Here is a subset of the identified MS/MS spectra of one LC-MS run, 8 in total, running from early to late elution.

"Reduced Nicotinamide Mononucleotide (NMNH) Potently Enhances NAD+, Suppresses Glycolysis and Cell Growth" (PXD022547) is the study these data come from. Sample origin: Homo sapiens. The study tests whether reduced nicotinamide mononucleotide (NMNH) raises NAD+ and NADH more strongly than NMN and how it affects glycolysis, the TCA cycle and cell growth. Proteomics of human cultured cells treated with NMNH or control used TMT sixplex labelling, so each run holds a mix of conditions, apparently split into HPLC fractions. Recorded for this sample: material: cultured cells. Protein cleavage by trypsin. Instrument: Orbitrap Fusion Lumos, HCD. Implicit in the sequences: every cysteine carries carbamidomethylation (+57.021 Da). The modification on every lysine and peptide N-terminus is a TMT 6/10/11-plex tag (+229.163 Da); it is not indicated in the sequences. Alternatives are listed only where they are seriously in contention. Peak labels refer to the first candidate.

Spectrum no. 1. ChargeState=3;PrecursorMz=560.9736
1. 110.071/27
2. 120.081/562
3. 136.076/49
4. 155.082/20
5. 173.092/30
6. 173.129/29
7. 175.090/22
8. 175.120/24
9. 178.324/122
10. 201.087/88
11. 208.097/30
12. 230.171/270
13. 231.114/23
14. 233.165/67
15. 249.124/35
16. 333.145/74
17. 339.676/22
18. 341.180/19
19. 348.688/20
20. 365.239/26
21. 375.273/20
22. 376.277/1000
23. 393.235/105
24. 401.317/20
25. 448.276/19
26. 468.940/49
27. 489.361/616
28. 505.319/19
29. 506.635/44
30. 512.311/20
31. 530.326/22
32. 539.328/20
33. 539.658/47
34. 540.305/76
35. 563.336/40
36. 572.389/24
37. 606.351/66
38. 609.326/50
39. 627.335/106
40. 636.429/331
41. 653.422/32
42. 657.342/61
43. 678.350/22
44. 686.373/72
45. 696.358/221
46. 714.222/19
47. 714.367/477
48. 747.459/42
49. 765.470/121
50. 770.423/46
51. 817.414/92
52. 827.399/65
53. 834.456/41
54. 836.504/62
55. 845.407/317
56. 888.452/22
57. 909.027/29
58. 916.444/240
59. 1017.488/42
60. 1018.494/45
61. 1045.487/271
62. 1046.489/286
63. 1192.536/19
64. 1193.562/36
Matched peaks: 120.081 (immonium F), 136.076 (immonium Y), 173.092 (internal-AE-CO), 201.087 (internal-AE), 230.171 (tag ion), 365.239 (a1), 376.277 (y1), 393.235 (b1), 489.361 (y2), 512.311 (a2), 540.305 (b2), 609.326 (b3-H2O), 627.335 (b3), 636.429 (y3), 686.373 (a4), 696.358 (b4-H2O), 714.367 (b4), 747.459 (y4-H2O), 765.470 (y4), 817.414 (a5), 827.399 (b5-H2O), 836.504 (y5), 845.407 (b5), 888.452 (a6), 916.444 (b6), 1017.488 (a7), 1018.494 (a7 13C), 1045.487 (b7), 1046.489 (b7 13C)
Call: YFSSMAEFLK (high, 99%)

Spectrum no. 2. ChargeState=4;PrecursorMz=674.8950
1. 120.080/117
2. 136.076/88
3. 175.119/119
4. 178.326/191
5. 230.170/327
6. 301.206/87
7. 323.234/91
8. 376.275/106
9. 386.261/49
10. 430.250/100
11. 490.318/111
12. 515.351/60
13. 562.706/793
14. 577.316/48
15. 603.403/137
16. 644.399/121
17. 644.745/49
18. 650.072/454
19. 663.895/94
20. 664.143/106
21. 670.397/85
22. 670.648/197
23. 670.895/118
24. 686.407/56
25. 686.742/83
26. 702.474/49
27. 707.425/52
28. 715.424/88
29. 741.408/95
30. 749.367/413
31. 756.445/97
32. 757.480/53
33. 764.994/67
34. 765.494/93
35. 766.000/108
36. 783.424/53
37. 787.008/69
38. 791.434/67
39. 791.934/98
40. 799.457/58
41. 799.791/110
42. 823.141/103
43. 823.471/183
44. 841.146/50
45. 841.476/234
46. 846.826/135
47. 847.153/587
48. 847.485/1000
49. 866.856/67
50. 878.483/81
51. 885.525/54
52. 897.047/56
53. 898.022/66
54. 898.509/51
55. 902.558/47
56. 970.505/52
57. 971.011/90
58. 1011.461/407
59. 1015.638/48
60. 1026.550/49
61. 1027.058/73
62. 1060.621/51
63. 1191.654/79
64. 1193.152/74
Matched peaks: 120.080 (immonium F), 175.119 (y1), 230.170 (tag ion), 301.206 (b1), 323.234 (y3++), 430.250 (b2), 515.351 (y2-NH3), 562.706 (y10+++), 577.316 (b3), 650.072 (y12+++), 670.397 (p-H2O++++), 670.648 (p-NH3++++), 670.895 (p-NH3++++ 13C), 707.425 (y14+++), 741.408 (b9++), 749.367 (b5), 756.445 (y15+++), 757.480 (y4-NH3), 783.424 (b10-NH3++), 787.008 (y9++), 791.934 (b10++), 799.457 (y16+++), 799.791 (y16+++ 13C), 841.476 (b11++), 885.525 (y5-NH3), 898.022 (b12++), 902.558 (y5), 1011.461 (b7), 1015.638 (y6), 1026.550 (b14++), 1027.058 (b14++ 13C), 1060.621 (y14++)
Call: AEFGDFDIKTVLQEIKR (high, 99%)

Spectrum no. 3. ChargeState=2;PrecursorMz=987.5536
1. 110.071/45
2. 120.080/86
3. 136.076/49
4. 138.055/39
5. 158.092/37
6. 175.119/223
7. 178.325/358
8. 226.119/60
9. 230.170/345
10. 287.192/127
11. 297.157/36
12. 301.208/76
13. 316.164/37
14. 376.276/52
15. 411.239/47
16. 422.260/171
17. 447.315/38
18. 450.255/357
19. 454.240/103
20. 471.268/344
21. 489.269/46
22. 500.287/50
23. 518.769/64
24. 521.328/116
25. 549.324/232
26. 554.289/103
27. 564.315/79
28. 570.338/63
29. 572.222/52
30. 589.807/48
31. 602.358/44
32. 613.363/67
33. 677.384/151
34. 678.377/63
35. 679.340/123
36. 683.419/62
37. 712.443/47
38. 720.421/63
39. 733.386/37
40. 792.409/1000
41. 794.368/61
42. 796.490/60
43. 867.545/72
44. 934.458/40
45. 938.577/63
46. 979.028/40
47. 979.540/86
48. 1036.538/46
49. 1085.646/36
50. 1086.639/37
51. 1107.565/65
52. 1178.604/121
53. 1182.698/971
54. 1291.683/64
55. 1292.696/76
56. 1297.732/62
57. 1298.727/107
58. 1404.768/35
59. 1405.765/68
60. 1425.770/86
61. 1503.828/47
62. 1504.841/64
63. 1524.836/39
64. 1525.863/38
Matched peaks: 120.080 (immonium F), 136.076 (immonium Y), 158.092 (y1-NH3), 175.119 (y1), 226.119 (internal-PGA), 230.170 (tag ion), 287.192 (b1), 297.157 (internal-PGAA), 316.164 (internal-PFA), 422.260 (a2), 450.255 (b2), 454.240 (y5-NH3), 471.268 (y5), 500.287 (internal-PFAAL), 521.328 (a3), 549.324 (b3), 570.338 (y6), 677.384 (b4), 683.419 (y7), 792.409 (b5), 796.490 (y8), 867.545 (y9), 938.577 (y10), 979.028 (p-NH3++), 1036.538 (b7), 1085.646 (y11), 1107.565 (b8), 1178.604 (b9), 1182.698 (y12), 1291.683 (b10), 1292.696 (b10 13C), 1297.732 (y13), 1404.768 (b11), 1425.770 (y14), 1503.828 (b12), 1504.841 (b12 13C), 1524.836 (y15)
Call: GYVQDPFAALLVPGAAR (high, 99%)

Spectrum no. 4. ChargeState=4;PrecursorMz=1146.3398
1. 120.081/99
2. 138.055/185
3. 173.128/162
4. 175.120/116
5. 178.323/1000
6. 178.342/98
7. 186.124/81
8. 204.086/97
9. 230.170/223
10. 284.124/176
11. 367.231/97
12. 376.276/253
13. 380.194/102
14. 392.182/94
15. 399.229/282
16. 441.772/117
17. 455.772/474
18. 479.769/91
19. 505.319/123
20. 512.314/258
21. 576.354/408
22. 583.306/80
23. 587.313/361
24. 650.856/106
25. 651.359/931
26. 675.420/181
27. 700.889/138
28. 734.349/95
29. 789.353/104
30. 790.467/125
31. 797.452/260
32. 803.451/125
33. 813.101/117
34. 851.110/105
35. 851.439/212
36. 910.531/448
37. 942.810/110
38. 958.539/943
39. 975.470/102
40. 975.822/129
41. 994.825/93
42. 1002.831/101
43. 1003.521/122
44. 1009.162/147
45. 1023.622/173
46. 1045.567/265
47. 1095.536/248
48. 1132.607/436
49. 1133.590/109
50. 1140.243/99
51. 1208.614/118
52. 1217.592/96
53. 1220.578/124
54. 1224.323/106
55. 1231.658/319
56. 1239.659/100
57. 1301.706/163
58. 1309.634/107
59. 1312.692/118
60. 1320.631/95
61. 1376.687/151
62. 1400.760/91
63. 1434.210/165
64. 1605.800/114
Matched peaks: 120.081 (immonium F), 230.170 (tag ion), 284.124 (internal-PDA), 367.231 (b1), 376.276 (y1), 392.182 (internal-IYD), 399.229 (b5++), 455.772 (b6++), 479.769 (y7++), 505.319 (y2), 512.314 (b7++), 576.354 (y3), 587.313 (b3), 651.359 (b9++), 675.420 (y4), 700.889 (b10++), 797.452 (b5), 910.531 (b6), 958.539 (y7), 1023.622 (b7), 1045.567 (y8), 1132.607 (y9), 1231.658 (y10), 1301.706 (b9), 1312.692 (b18++), 1376.687 (b19++), 1400.760 (b10), 1434.210 (b20++)
Call: HGYPLIIYDVFPDACKEFQDAGEQVVSSPADVAEK (high, 99%)

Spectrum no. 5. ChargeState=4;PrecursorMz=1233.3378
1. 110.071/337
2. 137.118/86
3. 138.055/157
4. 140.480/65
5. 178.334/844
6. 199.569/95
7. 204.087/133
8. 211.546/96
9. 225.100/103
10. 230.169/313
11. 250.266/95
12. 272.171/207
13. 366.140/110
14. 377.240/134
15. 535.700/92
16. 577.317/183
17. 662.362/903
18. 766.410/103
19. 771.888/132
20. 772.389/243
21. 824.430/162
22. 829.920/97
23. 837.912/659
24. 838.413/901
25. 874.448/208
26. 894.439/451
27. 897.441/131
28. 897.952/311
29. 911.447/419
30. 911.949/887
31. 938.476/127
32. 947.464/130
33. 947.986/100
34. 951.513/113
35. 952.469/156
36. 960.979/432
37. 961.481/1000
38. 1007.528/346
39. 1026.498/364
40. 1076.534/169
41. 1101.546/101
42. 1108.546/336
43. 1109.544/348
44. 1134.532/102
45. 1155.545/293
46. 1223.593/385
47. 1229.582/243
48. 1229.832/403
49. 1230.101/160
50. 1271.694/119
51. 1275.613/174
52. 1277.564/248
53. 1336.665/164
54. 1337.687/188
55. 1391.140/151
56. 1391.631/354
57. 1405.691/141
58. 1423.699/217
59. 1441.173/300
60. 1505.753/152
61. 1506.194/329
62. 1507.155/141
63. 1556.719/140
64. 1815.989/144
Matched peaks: 110.071 (immonium H), 230.169 (tag ion), 272.171 (y2), 377.240 (b1), 577.317 (b3), 662.362 (y6), 771.888 (b12-H2O++), 772.389 (b12-H2O++ 13C), 837.912 (b13++), 838.413 (b13++ 13C), 874.448 (y8), 894.439 (b6), 911.447 (b14++), 911.949 (b14++ 13C), 952.469 (b15-NH3++), 960.979 (b15++), 961.481 (y9), 1007.528 (b7), 1026.498 (b16++), 1076.534 (b8-H2O), 1108.546 (y10), 1109.544 (y10 13C), 1223.593 (b9), 1336.665 (b10), 1405.691 (b11-H2O), 1423.699 (b11)
Call: FAESTEISELSHNFVMVNLEDEEEPKDEDFSPDGGYIPR (fairly high, 90%)

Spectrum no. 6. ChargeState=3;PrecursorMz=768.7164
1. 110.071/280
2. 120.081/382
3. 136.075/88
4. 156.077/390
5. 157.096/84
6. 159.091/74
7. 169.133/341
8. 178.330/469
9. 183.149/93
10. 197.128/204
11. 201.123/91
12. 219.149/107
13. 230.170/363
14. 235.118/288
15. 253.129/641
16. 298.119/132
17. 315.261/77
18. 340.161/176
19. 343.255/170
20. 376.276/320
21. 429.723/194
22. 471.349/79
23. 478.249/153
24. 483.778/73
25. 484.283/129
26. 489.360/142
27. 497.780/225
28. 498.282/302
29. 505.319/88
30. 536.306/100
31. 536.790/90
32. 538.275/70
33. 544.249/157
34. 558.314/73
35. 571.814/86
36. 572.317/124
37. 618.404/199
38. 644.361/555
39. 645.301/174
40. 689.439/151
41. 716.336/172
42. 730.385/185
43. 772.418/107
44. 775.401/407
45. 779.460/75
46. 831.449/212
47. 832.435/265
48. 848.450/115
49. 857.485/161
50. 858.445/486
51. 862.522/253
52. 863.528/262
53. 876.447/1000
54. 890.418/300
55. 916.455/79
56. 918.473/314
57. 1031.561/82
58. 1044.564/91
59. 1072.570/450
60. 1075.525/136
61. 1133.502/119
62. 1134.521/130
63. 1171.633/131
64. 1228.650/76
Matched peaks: 110.071 (immonium H), 120.081 (immonium F), 156.077 (y1), 157.096 (internal-VG), 159.091 (immonium W), 169.133 (internal-PV-CO), 197.128 (internal-PV), 201.123 (internal-SL), 230.170 (tag ion), 235.118 (y2-H2O), 253.129 (y2), 315.261 (a1), 340.161 (y3), 343.255 (b1), 544.249 (y5), 644.361 (b3), 645.301 (y6), 716.336 (y7), 775.401 (b4), 848.450 (a5), 858.445 (b5-H2O), 876.447 (b5), 916.455 (y9), 1072.570 (b7), 1133.502 (y11), 1171.633 (b8), 1228.650 (b9)
Call: IWDMTPVVGCSLATGFSPH (high, 99%)

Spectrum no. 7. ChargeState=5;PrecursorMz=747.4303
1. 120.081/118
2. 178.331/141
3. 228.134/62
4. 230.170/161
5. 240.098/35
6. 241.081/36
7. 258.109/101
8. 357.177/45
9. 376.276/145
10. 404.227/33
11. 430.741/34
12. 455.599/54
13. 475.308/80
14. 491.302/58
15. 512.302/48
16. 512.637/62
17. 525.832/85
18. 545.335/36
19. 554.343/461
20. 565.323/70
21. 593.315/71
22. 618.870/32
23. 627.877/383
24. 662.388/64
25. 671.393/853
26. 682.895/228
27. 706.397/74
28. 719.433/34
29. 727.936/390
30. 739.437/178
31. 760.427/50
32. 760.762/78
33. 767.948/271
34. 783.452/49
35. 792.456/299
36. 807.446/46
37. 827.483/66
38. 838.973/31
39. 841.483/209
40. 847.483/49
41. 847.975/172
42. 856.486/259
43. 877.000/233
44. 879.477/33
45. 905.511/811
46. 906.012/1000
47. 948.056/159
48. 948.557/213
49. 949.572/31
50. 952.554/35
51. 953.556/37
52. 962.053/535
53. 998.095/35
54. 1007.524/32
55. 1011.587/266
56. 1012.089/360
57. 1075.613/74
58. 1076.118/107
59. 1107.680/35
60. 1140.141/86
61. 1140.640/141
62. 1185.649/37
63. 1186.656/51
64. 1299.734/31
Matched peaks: 120.081 (immonium F), 228.134 (internal-VQ), 230.170 (tag ion), 240.098 (internal-QE-H2O), 258.109 (internal-QE), 357.177 (internal-VQE), 376.276 (y1), 475.308 (y4++), 491.302 (y2), 525.832 (y5++), 545.335 (y6-H2O++), 554.343 (y6++), 565.323 (a3), 593.315 (b3), 618.870 (y7-H2O++), 627.877 (y7++), 662.388 (y8-H2O++), 671.393 (y8++), 682.895 (b8++), 706.397 (b4), 727.936 (y9++), 739.437 (b9++), 767.948 (b10++), 783.452 (y10-H2O++), 792.456 (y10++), 807.446 (b5), 841.483 (b11++), 847.483 (y11-H2O++), 847.975 (y11-NH3++), 856.486 (y11++), 877.000 (b12++), 905.511 (b13++), 906.012 (y12++), 952.554 (y20+++), 962.053 (b14++), 1007.524 (b7), 1011.587 (b15++), 1012.089 (b15++ 13C), 1075.613 (b16++), 1076.118 (b16++ 13C), 1107.680 (y6), 1140.141 (b17++), 1140.640 (b17++ 13C)
Call: FSELTAEKLGFAGLVQEISFGTTKDK (high, 99%)

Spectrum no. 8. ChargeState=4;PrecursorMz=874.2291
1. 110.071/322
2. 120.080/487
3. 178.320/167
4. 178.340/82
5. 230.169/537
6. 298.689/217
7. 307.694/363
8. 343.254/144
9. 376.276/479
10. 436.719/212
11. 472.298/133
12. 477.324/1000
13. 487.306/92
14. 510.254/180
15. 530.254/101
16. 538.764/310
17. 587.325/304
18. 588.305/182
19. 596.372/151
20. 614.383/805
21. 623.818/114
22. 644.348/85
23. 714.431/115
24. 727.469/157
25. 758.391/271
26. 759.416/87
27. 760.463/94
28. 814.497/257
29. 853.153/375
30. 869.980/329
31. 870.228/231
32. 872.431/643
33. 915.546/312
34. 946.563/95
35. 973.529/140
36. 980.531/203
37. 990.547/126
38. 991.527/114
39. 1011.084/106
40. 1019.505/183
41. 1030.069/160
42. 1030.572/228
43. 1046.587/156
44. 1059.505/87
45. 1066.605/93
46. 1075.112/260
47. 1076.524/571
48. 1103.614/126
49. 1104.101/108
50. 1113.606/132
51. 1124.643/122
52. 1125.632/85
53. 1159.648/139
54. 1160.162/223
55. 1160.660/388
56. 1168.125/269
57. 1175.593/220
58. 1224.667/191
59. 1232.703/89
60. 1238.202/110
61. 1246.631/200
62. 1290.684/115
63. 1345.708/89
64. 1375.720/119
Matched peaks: 110.071 (immonium H), 120.080 (immonium F), 230.169 (tag ion), 298.689 (y3-H2O++), 307.694 (y3++), 343.254 (b1), 376.276 (y1), 472.298 (b2), 477.324 (y2), 487.306 (internal-EK), 587.325 (b3), 596.372 (y3-H2O), 614.383 (y3), 644.348 (b4), 727.469 (y4), 758.391 (b5), 759.416 (y11-NH3++), 814.497 (y5), 869.980 (p-NH3++++), 870.228 (p-NH3++++ 13C), 872.431 (b6), 915.546 (y6), 946.563 (y12++), 980.531 (b14++), 1011.084 (y13++), 1019.505 (b7), 1030.069 (b15++), 1030.572 (b15++ 13C), 1046.587 (y7), 1059.505 (b8-NH3), 1066.605 (y14-NH3++), 1075.112 (y14++), 1076.524 (b8), 1103.614 (b16++), 1124.643 (y15++), 1160.162 (y16++), 1160.660 (y16++ 13C), 1168.125 (b17++), 1175.593 (b9), 1224.667 (b18++), 1238.202 (y18++), 1246.631 (b10), 1345.708 (b11), 1375.720 (b21-NH3++)
Call: IEDGNNFGVAVQEKVFELMTSLHTK (high, 99%)